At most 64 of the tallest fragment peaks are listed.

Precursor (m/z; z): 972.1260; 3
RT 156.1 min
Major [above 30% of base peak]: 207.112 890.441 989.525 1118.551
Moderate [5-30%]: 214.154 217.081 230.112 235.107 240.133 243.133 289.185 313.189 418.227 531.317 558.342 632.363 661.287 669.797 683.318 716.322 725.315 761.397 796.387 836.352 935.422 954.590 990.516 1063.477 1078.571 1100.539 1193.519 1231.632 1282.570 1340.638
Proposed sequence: SFPSYYTSHVQEEQIEVEETIEAAK
Confidence in the match: 90%
Also possible: n/a
PTMs: none
Chemical formula: C129H192N30O47
Monoisotopic mass: 2913.3556 Da
Precursor error: +0.2 ppm
Protein: Neurofilament light polypeptide (NEFL, F7ED68)
Residues: 438-462
Taxon: Macaca mulatta
Measured neutral mass: 2913.356 Da
Peak assignments: 289.185 -> y3 +AAK | 418.227 -> y4 +E | 531.317 -> y5 +I | 632.363 -> y6 +T | 761.397 -> y7 +E | 890.441 -> y8 +E | 1118.551 -> y10 +EV | 1231.632 -> y11 +I | 1340.638 -> y23 2+ | 235.107 -> b2 +SF | 1100.539 -> y10-H2O | 207.112 -> a2 | 243.133 -> int(IE)

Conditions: Organisms in this study: Macaca mulatta and Rattus norvegicus. Recorded for this sample: material: dorsolateral prefrontal cortex; time: 28.6 years of age; age group: aged; extract: heat-stable fraction, total lysate (unenriched). Digestion protease: trypsin. Mass spectrometer used: Q Exactive.